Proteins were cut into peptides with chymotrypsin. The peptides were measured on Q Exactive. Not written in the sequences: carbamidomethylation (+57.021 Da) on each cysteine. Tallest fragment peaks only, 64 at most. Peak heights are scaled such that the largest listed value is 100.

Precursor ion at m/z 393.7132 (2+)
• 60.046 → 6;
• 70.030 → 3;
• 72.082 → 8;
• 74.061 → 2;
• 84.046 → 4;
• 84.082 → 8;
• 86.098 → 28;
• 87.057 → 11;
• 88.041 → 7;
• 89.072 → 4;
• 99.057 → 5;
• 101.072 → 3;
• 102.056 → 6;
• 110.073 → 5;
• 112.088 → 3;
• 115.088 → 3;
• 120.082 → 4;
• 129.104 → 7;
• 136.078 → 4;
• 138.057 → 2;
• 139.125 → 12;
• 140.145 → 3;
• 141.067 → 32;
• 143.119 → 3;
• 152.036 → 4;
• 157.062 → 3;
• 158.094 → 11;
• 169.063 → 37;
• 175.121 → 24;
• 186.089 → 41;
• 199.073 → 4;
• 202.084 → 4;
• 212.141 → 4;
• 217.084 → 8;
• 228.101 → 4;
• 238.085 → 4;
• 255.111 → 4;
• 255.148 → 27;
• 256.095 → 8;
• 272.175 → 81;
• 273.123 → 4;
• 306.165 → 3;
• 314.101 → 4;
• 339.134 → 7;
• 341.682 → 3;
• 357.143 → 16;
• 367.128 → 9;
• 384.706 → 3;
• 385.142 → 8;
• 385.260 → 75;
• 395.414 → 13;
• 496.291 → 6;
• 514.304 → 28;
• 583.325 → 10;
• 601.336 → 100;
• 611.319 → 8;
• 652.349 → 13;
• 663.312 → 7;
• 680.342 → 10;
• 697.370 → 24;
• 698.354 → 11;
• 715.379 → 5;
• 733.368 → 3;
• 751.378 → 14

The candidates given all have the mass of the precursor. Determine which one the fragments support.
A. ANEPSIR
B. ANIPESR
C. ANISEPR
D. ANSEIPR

Best fit: D
For the b and y ions, the match counts are 4 for A, 4 for B, 5 for C and 8 for D.

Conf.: 98%
Assigned peaks: y5 601.34, y2 272.18, y3 385.26, b2 186.09, b2-NH3 169.06, y4 514.30, imm(L/I) 86.10, y2-NH3 255.15, y1 175.12, y6-H2O 697.37, a2 158.09, imm(N) 87.06, y6-NH3 698.35, y5-H2O 583.33, int SE 217.08, b3-NH3 256.10, b4-NH3 385.14, y4-H2O 496.29, imm(E) 102.06, imm(S) 60.05, y6 715.38, imm(E-H2O) 84.05, int NS 202.08, b3 273.12, b3-H2O 255.11, int SE-H2O 199.07, parent-H2O^2 384.71, imm(R-NH3) 112.09